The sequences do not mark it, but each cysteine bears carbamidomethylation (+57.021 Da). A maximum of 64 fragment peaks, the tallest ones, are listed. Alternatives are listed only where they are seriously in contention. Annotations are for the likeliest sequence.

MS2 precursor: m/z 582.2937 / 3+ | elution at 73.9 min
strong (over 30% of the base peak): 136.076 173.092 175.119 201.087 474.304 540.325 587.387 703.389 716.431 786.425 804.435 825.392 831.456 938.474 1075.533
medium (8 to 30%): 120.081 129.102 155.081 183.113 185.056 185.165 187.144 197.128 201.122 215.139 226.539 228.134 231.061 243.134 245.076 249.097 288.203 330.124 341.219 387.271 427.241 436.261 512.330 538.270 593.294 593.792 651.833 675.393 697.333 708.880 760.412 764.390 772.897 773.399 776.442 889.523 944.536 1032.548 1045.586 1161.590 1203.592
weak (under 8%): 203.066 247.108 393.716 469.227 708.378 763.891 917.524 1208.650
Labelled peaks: 136.076 imm. Y | 173.092 a2 | 175.119 y1 | 201.087 b2 | 341.219 internal LVQ | 469.227 y3 | 538.270 y8++ | 593.294 y9-H2O++ | 593.792 y9-NH3++ | 651.833 y10++ | 697.333 y5 | 708.378 y11++ | 708.880 y11++ iso1 | 763.891 y12-H2O++ | 764.390 y12-NH3++ | 772.897 y12++ | 773.399 y12++ iso1 | 825.392 y6 | 938.474 y7 | 1075.533 y8 | 1203.592 y9
Rank 1: AEELVQHIQDLYMR
P(correct): 99%
Modifications: none
Elemental formula: C76H121N21O24S
Calculated mass: 1743.8614 Da
Precursor error: -1.2 ppm
Backbone bonds with an ion: 10 of 13
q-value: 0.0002
Protein: Flagellar hook-associated protein 1 (Ferpe_1985, H9UEU0)
Species: Fervidobacterium pennivorans
Measured neutral mass: 1743.859 Da
Order not shown by the fragments: A1-E2, D10-L11, Y12-M13

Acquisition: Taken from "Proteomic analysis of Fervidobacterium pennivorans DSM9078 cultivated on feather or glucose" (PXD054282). Organism of origin: Fervidobacterium pennivorans DSM 9078. Conditions of this sample: strain: DSM 9078; genome: CP003260. The peptides come from proteins digested with trypsin. MS instrument: Orbitrap Exploris 480.